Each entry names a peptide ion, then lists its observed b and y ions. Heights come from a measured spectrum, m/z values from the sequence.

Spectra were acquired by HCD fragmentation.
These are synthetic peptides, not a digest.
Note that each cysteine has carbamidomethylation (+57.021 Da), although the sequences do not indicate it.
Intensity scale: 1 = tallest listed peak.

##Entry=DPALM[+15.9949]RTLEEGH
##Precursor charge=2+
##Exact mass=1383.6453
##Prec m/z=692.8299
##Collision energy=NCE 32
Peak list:
156.08;1.00 = y1
213.10;0.34 = y2
284.12;0.17 = b3
342.14;0.18 = y3
397.21;0.03 = b4
471.18;0.06 = y4
544.24;0.02 = b5
551.27;0.04 = y9^2
584.27;0.04 = y5
586.79;0.06 = y10^2
615.30;0.02 = b11^2
635.32;0.93 = y11^2
685.32;0.03 = y6
841.42;0.04 = y7
914.48;0.03 = b8
988.45;0.05 = y8
1043.52;0.05 = b9
1101.54;0.02 = y9
1172.56;0.09 = b10
1229.58;0.09 = b11

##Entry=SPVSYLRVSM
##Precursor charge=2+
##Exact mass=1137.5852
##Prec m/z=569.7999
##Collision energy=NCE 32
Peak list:
150.06;0.03 = y1
185.09;0.23 = b2
237.09;0.04 = y2
284.16;0.11 = b3
371.19;0.03 = b4
492.26;0.05 = y4
526.28;0.12 = y9^2
605.34;0.13 = y5
768.41;0.23 = y6
803.44;0.04 = b7
855.44;1.00 = y7
902.51;0.03 = b8
954.51;0.36 = y8

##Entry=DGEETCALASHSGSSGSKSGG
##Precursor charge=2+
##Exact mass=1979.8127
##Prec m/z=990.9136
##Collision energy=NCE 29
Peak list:
173.06;0.08 = b2
302.10;0.29 = b3
348.19;0.25 = y4
431.14;0.21 = b4
435.22;0.12 = y5
492.24;0.17 = y6
532.19;0.21 = b5
579.27;0.21 = y7
666.31;0.08 = y8
692.22;0.12 = b6
723.33;0.21 = y9
725.32;0.21 = y16^2
763.26;0.38 = b7
775.85;0.46 = y17^2
810.36;0.50 = y10
817.32;0.04 = b17^2
840.37;0.42 = y18^2
876.34;0.25 = b8
881.37;0.12 = b18^2
904.89;0.12 = y19^2
924.89;0.58 = b19^2
933.40;0.75 = y20^2
947.42;0.54 = y11
953.40;0.17 = b20^2
1034.45;0.83 = y12
1105.49;1.00 = y13
1171.47;0.08 = b11
1218.57;0.42 = y14
1258.50;0.08 = b12
1289.61;0.29 = y15
1449.64;0.12 = y16

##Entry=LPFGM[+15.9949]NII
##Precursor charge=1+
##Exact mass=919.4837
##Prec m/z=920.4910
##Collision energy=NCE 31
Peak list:
211.14;0.80 = b2
245.19;0.16 = y2
358.21;0.29 = b3
415.23;0.20 = b4
562.27;0.34 = b5
676.31;1.00 = b6
789.40;0.81 = b7
807.41;0.55 = y7

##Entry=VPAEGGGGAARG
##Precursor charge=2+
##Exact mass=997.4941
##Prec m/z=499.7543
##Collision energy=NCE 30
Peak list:
197.13;0.55 = b2
244.63;0.46 = y6^2
268.17;0.94 = b3
374.21;0.13 = y4
397.21;0.04 = b4
450.22;1.00 = y11^2
488.26;0.43 = y6
545.28;0.06 = y7
602.30;0.72 = y8
731.34;0.24 = y9
802.38;0.28 = y10
899.43;1.00 = y11

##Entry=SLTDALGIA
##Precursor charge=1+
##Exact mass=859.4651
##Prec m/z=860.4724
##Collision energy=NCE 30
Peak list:
201.12;0.33 = b2
203.14;0.15 = y2
260.16;0.10 = y3
302.17;0.18 = b3
373.24;0.08 = y4
417.20;0.39 = b4
488.24;1.00 = b5
601.32;0.22 = b6
658.34;0.72 = b7
771.42;0.19 = b8

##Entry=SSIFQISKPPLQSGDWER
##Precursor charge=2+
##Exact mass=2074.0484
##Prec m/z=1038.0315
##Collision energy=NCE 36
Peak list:
175.07;0.04 = b2
175.12;0.13 = y1
288.16;0.27 = b3
435.22;0.15 = b4
490.24;0.41 = y3
563.28;0.07 = b5
592.79;0.16 = y10^2
605.27;0.03 = y4
656.84;0.03 = y11^2
662.29;0.02 = y5
676.37;0.02 = b6
749.32;0.06 = y6
877.38;0.05 = y7
990.46;0.05 = y8
1087.52;0.17 = y9
1184.57;1.00 = y10
1312.66;0.08 = y11
1399.70;0.22 = y12
1512.78;0.10 = y13
1640.84;0.03 = y14
1787.91;0.02 = y15

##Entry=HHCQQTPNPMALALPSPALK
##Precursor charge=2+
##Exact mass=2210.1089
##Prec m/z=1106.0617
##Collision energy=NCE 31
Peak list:
147.11;0.03 = y1
260.20;0.09 = y2
275.13;0.55 = b2
331.23;0.02 = y3
428.29;0.61 = y4
435.16;0.07 = b3
515.32;0.09 = y5
563.21;0.07 = b4
612.37;1.00 = y6
616.26;0.10 = b10^2
651.78;0.29 = b11^2
691.27;0.14 = b5
708.32;0.17 = b12^2
725.46;0.21 = y7
743.84;0.21 = b13^2
792.32;0.21 = b6
796.49;0.14 = y8
800.38;0.04 = b14^2
909.58;0.10 = y9
980.61;0.06 = y10
1003.42;0.19 = b8
1033.01;0.02 = b19^2
1037.53;0.16 = y19^2
1208.71;0.13 = y12
1231.51;0.05 = b10
1302.55;0.07 = b11
1415.63;0.08 = b12
1419.80;0.24 = y14
1486.67;0.16 = b13
1520.85;0.06 = y15
1599.75;0.29 = b14
1648.91;0.02 = y16
1776.97;0.02 = y17
1783.84;0.02 = b16
1937.00;0.08 = y18

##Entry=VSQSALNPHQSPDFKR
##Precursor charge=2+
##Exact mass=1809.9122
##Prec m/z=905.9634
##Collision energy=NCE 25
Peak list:
175.12;0.39 = y1
450.28;0.25 = y3
473.24;0.13 = b5
586.32;0.17 = b6
662.36;0.20 = y5
669.85;0.18 = y11^2
700.36;0.17 = b7
705.37;0.17 = y12^2
749.39;0.73 = y6
812.91;0.14 = y14^2
877.45;0.13 = y7
1062.53;0.27 = b10
1111.56;1.00 = y9
1149.56;0.19 = b11
1225.61;0.37 = y10
1338.69;0.18 = y11
1361.64;0.18 = b13
1636.81;0.14 = b15

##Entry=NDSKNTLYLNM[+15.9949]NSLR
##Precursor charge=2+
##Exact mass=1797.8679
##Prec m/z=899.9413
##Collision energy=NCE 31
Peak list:
175.12;0.27 = y1
230.08;0.75 = b2
288.20;0.11 = y2
317.11;0.33 = b3
375.24;0.20 = y3
445.20;0.16 = b4
489.28;0.20 = y4
559.25;0.33 = b5
636.31;0.17 = y5
660.29;0.19 = b6
741.89;0.18 = y12^2
750.36;0.53 = y6
773.38;0.19 = b7
785.41;0.16 = y13^2
863.44;0.66 = y7
936.44;0.11 = b8
1026.50;1.00 = y8
1049.53;0.11 = b9
1139.59;0.45 = y9
1240.64;0.64 = y10
1354.68;0.68 = y11
1482.77;0.08 = y12

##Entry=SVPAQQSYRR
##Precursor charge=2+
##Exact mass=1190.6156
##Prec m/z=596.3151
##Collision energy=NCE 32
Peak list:
175.12;0.10 = y1
187.11;0.05 = b2
503.26;1.00 = y8^2
1005.52;0.10 = y8
1017.51;0.05 = b9

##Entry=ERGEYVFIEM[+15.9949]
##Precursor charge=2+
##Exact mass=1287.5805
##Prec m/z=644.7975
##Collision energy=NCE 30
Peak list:
166.05;1.00 = y1
286.15;0.02 = b2
295.10;0.61 = y2
367.68;0.02 = b6^2
408.18;0.17 = y3
441.21;0.09 = b7^2
472.22;0.06 = b4
555.25;0.12 = y4
635.28;0.11 = b5
734.35;0.54 = b6
881.42;0.94 = b7
994.50;0.79 = b8
1123.54;0.51 = b9

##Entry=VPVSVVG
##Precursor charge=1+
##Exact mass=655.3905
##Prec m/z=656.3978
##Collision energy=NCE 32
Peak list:
175.11;0.16 = y2
197.13;0.86 = b2
274.18;0.01 = y3
296.20;0.37 = b3
361.21;0.04 = y4
383.23;1.00 = b4
460.28;0.02 = y5
482.30;0.80 = b5
557.33;0.19 = y6
581.37;0.21 = b6